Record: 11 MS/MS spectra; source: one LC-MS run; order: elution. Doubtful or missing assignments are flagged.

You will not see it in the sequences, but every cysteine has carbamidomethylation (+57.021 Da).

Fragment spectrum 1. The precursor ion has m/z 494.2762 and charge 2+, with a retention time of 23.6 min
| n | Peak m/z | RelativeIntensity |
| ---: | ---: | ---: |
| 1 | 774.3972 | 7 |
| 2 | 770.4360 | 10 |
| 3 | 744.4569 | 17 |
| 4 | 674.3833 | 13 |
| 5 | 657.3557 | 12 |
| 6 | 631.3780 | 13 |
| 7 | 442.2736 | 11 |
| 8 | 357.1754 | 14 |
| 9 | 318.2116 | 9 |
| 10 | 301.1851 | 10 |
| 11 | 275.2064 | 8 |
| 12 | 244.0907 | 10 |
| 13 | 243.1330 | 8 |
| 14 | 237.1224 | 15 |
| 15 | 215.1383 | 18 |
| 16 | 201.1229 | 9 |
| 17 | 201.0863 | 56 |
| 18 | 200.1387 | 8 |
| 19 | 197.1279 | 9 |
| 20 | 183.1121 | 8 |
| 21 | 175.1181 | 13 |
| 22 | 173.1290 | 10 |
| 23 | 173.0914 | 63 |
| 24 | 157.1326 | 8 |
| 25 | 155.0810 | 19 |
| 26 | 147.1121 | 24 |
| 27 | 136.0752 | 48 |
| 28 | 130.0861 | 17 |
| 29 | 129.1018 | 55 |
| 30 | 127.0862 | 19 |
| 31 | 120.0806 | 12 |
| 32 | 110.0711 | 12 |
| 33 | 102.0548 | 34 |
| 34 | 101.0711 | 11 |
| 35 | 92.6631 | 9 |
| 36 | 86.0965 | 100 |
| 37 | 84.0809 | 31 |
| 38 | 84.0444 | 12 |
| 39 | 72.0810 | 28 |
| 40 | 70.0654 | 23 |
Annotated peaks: none made
Best hit: no reliable match

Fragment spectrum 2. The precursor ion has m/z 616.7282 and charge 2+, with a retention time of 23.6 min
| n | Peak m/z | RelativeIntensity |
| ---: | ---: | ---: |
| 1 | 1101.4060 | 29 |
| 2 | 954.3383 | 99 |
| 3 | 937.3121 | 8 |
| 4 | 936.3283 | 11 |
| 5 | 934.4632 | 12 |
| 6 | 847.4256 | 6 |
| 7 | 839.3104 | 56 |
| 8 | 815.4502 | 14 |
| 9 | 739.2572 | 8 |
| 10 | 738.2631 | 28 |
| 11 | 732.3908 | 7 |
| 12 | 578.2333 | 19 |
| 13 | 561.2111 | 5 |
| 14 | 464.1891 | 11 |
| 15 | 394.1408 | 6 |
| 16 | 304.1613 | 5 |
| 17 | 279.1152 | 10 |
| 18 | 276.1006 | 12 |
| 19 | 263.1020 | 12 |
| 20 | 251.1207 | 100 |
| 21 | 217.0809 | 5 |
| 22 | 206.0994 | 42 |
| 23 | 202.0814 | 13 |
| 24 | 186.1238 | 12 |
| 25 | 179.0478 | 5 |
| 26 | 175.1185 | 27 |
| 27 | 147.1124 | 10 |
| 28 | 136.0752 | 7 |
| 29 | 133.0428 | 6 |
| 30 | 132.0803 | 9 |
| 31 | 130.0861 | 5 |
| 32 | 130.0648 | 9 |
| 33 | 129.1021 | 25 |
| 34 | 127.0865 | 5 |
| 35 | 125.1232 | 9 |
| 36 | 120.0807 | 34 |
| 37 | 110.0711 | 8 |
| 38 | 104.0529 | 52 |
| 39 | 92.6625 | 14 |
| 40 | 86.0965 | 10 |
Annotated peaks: y1 175.1185; y2 304.1613; y3 464.1891; y4 578.2333; y5 738.2631; y6 839.3104; y7 954.3383; y8 1101.4060; b2 279.1152; b3 394.1408; y4-NH3 561.2111; y7-H2O 936.3283; y7-NH3 937.3121; a2 251.1207; int. DT 217.0809; int. FD 263.1020; Imm-M 104.0529; Imm-F 120.0807; Imm-C(cam) 133.0428
Best hit: MFDTCNCER
Confidence in the match: 0.99
Mass error: -0.1 ppm | Termini: one end was not made by the enzyme | Order taken from the database: none

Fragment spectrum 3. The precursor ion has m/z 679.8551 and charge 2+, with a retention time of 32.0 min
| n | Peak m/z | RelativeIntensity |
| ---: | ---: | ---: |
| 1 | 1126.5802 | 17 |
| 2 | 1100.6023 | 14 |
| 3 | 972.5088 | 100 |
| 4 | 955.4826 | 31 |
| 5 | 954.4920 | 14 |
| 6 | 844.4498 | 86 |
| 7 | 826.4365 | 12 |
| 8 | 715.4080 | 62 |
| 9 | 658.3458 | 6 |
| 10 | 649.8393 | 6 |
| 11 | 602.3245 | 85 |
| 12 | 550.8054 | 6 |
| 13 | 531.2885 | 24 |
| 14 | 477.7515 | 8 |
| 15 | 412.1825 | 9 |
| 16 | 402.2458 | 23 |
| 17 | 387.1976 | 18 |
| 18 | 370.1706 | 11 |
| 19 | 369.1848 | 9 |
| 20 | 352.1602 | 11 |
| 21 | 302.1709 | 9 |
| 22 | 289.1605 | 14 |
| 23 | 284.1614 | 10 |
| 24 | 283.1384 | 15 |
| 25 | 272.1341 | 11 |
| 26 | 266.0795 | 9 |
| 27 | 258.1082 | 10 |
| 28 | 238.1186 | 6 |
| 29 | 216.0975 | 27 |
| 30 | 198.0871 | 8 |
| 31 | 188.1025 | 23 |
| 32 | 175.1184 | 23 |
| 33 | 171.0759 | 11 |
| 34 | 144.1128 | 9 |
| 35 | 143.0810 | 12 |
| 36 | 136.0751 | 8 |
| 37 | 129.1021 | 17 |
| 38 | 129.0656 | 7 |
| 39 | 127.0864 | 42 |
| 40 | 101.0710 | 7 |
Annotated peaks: y1 175.1184; y2 289.1605; y3 402.2458; y4 531.2885; y5 602.3245; y6 715.4080; y7 844.4498; y8 972.5088; b2 216.0975; b3 387.1976; y2-NH3 272.1341; y7-H2O 826.4365; y8-H2O 954.4920; y8-NH3 955.4826; y8-H2O++ 477.7515; y9-NH3 1126.5802; b2-H2O 198.0871; b3-H2O 369.1848; b3-NH3 370.1706; a2 188.1025; int. QE 258.1082; Imm-Q 101.0710
Best hit: NTK(+43.01)QEIAEINR
Confidence in the match: 0.85
Other possibilities: (+43.01)-NTKQEIAEINR [0.05]
The fragments leave the site open.
Mass error: +0.5 ppm | Order taken from the database: N1-T2

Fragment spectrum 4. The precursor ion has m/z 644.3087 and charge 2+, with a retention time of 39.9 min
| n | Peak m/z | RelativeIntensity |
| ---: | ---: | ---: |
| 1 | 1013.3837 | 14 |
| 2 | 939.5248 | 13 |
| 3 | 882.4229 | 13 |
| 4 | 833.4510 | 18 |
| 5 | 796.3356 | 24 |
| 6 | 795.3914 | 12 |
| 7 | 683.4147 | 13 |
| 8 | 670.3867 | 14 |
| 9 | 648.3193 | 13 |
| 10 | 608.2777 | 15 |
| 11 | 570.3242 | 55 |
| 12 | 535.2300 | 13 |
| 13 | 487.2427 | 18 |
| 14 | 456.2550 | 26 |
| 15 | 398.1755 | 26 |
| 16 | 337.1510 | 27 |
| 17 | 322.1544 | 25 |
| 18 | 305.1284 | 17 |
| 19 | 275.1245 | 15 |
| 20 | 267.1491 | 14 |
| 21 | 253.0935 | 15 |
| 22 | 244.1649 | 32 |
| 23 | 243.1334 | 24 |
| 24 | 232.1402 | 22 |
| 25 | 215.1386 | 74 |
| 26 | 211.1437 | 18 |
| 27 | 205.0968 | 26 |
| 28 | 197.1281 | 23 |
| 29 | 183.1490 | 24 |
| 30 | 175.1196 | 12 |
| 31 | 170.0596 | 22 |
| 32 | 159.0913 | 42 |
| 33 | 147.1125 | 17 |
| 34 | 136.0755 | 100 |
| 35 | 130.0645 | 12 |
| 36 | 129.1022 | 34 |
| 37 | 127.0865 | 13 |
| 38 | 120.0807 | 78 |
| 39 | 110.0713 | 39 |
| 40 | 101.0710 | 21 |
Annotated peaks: y3 398.1755; y4 535.2300; y5 648.3193; y6 795.3914; y7 882.4229; b2 243.1334; a2 215.1386; Imm-Q 101.0710; Imm-H 110.0713; Imm-F 120.0807; Imm-Y 136.0755
Best hit: ELYSFLHHQN
Confidence in the match: 0.90
Mass error: -1.2 ppm | Protein's organism: Homo sapiens | Termini: one end was not made by the enzyme | Order taken from the database: E1-L2, H8-N10

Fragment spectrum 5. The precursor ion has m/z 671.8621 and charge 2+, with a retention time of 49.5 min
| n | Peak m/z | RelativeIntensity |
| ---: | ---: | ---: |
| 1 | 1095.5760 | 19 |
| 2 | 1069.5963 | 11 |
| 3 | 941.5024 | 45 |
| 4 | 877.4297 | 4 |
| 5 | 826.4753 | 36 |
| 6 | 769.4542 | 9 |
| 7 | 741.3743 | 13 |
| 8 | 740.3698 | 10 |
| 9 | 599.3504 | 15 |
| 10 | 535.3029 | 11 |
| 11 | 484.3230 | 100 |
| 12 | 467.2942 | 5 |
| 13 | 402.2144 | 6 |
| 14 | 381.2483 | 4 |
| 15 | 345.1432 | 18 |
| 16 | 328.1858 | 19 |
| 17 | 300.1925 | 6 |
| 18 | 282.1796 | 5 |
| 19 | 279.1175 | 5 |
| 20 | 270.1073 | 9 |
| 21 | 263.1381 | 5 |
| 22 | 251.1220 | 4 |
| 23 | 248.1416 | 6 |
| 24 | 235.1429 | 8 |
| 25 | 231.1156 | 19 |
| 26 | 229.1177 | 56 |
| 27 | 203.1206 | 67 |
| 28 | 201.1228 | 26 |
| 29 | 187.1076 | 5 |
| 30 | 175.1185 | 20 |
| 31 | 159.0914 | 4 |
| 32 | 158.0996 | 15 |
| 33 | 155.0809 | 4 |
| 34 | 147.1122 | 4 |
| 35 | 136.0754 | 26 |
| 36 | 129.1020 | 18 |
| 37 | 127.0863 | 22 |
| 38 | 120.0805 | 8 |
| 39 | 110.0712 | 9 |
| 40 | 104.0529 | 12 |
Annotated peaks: y1 175.1185; y4 484.3230; y5 599.3504; y7 769.4542; y8 826.4753; y9 941.5024; b2 231.1156; b3 402.2144; y4-NH3 467.2942; y10-NH3 1095.5760; a2 203.1206; int. ID-CO 201.1228; int. ID 229.1177; Imm-M 104.0529
Best hit: MVK(+43.01)DGGIDPLVR
Confidence in the match: 0.70
Other possibilities: (+43.01)-MVKDGGIDPLVR [0.20]
The fragments leave the site open.
Protein's organism: Homo sapiens

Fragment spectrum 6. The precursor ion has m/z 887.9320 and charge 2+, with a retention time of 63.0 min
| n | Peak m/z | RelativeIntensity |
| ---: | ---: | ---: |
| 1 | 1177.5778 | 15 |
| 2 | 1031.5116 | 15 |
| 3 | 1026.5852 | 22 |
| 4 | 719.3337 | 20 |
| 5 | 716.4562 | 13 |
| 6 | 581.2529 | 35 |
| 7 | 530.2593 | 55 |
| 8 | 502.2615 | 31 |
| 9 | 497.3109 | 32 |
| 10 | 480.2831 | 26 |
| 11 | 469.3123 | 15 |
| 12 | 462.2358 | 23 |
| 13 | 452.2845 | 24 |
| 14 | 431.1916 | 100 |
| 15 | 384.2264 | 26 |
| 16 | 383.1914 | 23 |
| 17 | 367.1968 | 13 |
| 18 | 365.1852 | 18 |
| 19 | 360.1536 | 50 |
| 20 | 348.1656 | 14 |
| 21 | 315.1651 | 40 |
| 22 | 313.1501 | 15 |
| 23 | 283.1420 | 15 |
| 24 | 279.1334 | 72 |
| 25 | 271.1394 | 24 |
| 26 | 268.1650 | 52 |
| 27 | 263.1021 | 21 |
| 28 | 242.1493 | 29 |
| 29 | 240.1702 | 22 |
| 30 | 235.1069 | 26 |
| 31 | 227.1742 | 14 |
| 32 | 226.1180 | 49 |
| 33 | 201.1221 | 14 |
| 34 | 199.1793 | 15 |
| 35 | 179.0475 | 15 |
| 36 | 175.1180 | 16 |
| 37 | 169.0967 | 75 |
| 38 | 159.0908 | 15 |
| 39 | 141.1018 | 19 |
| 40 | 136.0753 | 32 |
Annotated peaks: y5 581.2529; b3-NH3 348.1656; b10-NH3 1177.5778; Imm-Y 136.0753; Imm-W 159.0908
Best hit: QHVVYGPWNLPQSSY
Confidence in the match: 0.60

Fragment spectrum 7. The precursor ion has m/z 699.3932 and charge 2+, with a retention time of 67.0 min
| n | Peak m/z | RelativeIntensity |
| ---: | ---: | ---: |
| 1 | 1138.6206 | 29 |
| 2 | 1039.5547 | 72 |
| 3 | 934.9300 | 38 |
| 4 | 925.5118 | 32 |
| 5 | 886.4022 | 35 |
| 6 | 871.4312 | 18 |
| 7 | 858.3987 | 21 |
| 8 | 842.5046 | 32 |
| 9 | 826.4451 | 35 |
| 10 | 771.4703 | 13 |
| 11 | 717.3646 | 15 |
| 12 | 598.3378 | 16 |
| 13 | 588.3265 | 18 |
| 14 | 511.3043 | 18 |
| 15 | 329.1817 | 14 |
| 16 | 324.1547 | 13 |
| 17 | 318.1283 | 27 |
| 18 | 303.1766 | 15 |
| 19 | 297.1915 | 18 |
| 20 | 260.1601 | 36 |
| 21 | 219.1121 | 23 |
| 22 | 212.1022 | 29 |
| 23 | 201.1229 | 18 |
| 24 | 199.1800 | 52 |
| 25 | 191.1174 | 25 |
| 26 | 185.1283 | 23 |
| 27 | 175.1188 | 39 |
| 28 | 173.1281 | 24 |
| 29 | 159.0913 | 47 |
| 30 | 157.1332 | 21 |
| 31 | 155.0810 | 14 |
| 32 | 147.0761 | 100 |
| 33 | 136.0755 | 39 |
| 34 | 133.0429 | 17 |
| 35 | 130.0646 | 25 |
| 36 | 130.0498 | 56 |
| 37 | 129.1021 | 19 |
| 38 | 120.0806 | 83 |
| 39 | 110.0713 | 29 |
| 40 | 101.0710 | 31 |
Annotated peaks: y1 147.0761; y2 260.1601; b4 511.3043; b5 598.3378; b7 826.4451; b8 925.5118; b9 1039.5547; b10 1138.6206; y1-NH3 130.0498; int. SL-CO 173.1281; int. SL 201.1229; Imm-Q 101.0710; Imm-H 110.0713; Imm-F 120.0806
Best hit: IFIHSLDVNVIQ
Confidence in the match: 0.99
Mass error: +0.3 ppm | Protein's organism: Homo sapiens | Termini: one end was not made by the enzyme | Order taken from the database: I1-H4, L6-D7

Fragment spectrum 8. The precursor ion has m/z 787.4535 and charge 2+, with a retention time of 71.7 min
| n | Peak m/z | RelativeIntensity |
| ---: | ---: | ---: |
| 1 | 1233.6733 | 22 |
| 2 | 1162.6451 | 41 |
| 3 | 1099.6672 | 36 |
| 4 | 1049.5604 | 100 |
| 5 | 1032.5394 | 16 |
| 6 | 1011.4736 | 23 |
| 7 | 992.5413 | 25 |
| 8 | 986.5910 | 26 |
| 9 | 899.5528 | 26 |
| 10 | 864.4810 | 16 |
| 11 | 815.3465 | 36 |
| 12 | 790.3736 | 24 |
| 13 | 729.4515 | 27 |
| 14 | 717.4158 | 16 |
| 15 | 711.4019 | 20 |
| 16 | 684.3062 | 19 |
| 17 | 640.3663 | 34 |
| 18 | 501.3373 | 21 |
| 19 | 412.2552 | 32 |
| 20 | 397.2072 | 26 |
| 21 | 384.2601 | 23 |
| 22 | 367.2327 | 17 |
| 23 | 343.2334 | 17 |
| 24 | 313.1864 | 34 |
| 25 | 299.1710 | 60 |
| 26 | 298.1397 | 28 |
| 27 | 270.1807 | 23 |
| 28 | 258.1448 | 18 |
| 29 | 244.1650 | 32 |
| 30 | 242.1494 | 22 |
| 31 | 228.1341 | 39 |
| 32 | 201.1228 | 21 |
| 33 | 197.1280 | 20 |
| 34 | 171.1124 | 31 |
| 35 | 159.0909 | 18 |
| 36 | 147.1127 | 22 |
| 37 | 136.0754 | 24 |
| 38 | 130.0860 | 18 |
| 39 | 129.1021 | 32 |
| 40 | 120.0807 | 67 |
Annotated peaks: y1 147.1127; y4 501.3373; y6 717.4158; y7 864.4810; y9 992.5413; y10 1049.5604; y11 1162.6451; y12 1233.6733; b2 171.1124; b3 270.1807; b5 412.2552; y1-H2O 129.1021; y1-NH3 130.0860; y10-NH3 1032.5394; a5 384.2601; int. GVA 228.1341; int. VAA 242.1494; int. GVAA 299.1710; int. AAIG 313.1864; Imm-F 120.0807
Best hit: IGVAAIGGAFSEQILK
Confidence in the match: 0.99
Mass error: +3.1 ppm | Protein's organism: Homo sapiens | Termini: one end was not made by the enzyme | Order taken from the database: I1-G2, G8-A9, S11-E12, Q13-L15

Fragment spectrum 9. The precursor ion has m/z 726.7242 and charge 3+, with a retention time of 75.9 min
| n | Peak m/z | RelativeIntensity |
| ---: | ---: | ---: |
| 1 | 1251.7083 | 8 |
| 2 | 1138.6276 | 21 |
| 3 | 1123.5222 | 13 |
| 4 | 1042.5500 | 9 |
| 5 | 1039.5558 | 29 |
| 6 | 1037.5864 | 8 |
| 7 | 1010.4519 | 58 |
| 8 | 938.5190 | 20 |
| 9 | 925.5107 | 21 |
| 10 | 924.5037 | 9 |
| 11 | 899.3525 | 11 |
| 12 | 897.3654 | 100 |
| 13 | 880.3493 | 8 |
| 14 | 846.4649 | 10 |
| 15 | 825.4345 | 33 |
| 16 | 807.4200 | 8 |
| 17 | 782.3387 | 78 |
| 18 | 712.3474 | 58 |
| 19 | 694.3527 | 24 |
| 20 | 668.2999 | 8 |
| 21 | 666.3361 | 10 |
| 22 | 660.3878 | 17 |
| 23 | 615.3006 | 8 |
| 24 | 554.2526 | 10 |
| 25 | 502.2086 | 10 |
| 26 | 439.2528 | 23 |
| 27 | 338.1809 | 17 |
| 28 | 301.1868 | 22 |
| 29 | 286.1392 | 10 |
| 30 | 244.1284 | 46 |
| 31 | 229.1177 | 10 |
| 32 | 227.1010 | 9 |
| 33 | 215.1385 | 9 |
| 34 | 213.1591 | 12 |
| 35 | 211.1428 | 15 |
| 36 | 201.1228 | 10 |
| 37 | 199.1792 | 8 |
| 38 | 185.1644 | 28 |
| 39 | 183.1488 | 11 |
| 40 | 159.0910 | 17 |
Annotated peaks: y2 244.1284; b8 925.5107; b9 1039.5558; b10 1138.6276; b11 1251.7083; y2-NH3 227.1010; y5-H2O 554.2526
Best hit: IFIHSLDVNVIQQVVDNPQ
Confidence in the match: 0.90
Mass error: +1.2 ppm | Protein's organism: Homo sapiens | Termini: one end was not made by the enzyme | Order taken from the database: I1-V8, Q12-N17, P18-Q19

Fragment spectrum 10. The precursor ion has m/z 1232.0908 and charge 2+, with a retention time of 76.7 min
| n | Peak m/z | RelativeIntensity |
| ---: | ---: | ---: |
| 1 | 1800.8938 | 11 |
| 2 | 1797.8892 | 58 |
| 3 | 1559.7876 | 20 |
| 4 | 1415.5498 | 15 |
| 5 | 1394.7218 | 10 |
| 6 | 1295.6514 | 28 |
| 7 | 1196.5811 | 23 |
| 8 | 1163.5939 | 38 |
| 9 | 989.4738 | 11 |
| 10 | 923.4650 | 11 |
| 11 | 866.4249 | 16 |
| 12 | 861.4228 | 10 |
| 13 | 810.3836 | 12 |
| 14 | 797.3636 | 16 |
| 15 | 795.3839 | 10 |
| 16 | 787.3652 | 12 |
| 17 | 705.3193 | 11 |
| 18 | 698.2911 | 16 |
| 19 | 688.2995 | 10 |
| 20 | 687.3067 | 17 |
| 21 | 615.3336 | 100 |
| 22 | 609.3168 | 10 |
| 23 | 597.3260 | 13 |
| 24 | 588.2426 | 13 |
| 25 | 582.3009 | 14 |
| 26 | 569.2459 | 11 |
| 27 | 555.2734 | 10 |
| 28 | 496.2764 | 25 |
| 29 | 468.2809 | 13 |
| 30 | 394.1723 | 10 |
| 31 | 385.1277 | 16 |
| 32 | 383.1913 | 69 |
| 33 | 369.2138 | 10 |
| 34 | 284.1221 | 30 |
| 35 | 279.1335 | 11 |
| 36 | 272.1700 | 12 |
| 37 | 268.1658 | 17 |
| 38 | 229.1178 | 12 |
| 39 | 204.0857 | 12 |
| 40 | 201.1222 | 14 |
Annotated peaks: y6 615.3336; b6 705.3193; b8 861.4228; b9 989.4738; y6-H2O 597.3260; b5-H2O 588.2426; b6-H2O 687.3067; b6-NH3 688.2995; b7-NH3 787.3652; int. PGI 268.1658; int. TPGI 369.2138; int. PGID 383.1913; int. PGIDL 496.2764
Best hit: EFSNQVVGQVNVEMDATPGIDLT
Confidence in the match: 0.60

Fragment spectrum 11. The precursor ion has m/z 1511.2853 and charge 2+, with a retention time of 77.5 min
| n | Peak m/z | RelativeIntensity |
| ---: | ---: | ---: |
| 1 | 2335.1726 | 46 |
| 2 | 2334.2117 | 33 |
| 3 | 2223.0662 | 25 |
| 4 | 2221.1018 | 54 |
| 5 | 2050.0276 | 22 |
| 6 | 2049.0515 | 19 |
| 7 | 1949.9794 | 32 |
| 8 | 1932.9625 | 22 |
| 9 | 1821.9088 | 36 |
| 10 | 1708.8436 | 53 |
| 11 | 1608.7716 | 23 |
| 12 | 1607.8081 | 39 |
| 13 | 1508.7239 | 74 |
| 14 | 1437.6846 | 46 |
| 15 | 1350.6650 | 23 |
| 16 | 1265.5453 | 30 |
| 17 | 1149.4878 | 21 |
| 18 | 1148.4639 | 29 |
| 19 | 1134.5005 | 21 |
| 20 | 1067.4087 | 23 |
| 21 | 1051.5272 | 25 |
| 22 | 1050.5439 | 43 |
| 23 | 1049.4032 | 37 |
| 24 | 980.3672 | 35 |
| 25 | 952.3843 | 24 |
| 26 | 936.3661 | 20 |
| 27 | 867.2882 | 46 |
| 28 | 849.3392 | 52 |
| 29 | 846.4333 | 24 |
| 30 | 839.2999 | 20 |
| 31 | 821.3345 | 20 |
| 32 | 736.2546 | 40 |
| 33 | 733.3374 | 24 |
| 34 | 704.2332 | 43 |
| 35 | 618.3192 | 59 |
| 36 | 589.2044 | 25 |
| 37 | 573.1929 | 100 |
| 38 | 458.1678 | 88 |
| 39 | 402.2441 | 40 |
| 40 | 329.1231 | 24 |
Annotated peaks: y3 402.2441; y5 618.3192; y6 733.3374; y7 846.4333; y12 1350.6650; y13 1437.6846; y14 1508.7239; y15 1607.8081; y16 1708.8436; y17 1821.9088; y18 1949.9794; y19 2049.0515; y21 2221.1018; y22 2334.2117; y18-NH3 1932.9625
Best hit: LQGTTSVLGDVQLTVASSNVGFIDTDQVR with an M+1 precursor
Confidence in the match: 0.98
Protein's organism: Homo sapiens | Order taken from the database: L1-V7, G9-D10, S18-F22, T25-D26, Q27-R29

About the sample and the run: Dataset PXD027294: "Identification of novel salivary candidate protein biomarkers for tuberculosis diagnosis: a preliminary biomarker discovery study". Species sampled: Homo sapiens. Salivary proteins methanol/chloroform precipitated, FASP trypsin digestion, C18 desalting; nanoLC C18 (60 min 6-40% acetonitrile gradient) on Q Exactive Orbitrap, top-10 data-dependent acquisition, positive mode. Proteolysis: trypsin. The mass spectrometer used was Q Exactive, with HCD as the fragmentation method.